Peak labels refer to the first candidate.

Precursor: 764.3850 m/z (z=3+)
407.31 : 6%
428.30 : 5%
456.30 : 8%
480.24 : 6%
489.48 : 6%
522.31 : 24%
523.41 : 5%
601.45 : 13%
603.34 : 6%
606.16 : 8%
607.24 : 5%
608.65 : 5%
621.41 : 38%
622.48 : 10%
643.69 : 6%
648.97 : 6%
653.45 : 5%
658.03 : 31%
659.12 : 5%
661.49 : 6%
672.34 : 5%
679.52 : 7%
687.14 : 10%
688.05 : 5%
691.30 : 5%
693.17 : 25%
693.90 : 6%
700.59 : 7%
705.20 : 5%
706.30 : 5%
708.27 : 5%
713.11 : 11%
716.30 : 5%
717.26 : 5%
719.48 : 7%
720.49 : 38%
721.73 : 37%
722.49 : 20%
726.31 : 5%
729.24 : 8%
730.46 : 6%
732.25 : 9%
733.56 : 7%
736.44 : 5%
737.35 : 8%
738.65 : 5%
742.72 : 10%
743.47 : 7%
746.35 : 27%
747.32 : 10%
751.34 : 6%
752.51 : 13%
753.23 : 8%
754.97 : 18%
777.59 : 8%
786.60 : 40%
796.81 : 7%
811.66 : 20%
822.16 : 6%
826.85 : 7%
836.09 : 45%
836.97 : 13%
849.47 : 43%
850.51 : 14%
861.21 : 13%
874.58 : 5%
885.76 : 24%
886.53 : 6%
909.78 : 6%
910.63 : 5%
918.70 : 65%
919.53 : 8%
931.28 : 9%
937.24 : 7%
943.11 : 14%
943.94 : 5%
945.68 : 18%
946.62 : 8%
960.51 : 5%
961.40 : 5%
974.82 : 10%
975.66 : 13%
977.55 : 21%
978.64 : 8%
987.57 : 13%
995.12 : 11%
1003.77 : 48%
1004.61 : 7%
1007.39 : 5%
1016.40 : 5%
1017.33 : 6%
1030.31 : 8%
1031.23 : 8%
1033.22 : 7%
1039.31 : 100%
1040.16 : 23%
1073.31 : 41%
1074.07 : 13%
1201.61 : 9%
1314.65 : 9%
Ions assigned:
407.31: y(3)
522.31: y(4)
621.41: y(5)
720.49: y(6)
849.47: y(7)
977.55: y(8)
732.25: y(12)++
861.21: y(14)++
918.70: y(15)++
1003.77: y(17)++
1039.31: y(18)++
693.17: y(18)+++
456.30: b(5)
1201.61: b(11)
601.45: b(11)++
1314.65: b(12)
658.03: b(12)++
786.60: b(14)++
836.09: b(15)++
885.76: b(16)++
943.11: b(17)++
1073.31: b(19)++
960.51: y(8)-NH3
777.59: b(14)-H2O++
523.41: y(4) isotope
622.48: y(5) isotope
850.51: y(7) isotope
978.64: y(8) isotope
Peptide call: DVAGLDEEKEDLQEVVDFLK [near certain, 99%]
Elemental formula: C100H159N23O38 | Calculated mass: 2290.1216 Da | Mass error: +5.0 ppm | Residues the ladder does not order: D1-V2, G4-L5, K9-D11, F18-L19

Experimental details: organism=Clostridioides difficile 050-P50-2011. The study examines how Clostridioides difficile adapts to iron limitation and what role the ferric uptake regulator Fur plays, using transcriptomics, proteomics and metabolomics. Wild type and a fur mutant were grown in minimal medium with low (0.2 µM) or high (15 µM) iron and harvested in exponential phase. Sample conditions: material: cells (cytoplasmic proteome); genotype: wild type; treatment: high iron; dose: 15 µM iron; time: exponential growth phase; medium: Clostridium difficile minimal medium (CDMM). Protease: trypsin. Which instrument and fragmentation? LTQ Orbitrap Elite and CID. Expect fragment mass errors of up to 0.5 m/z.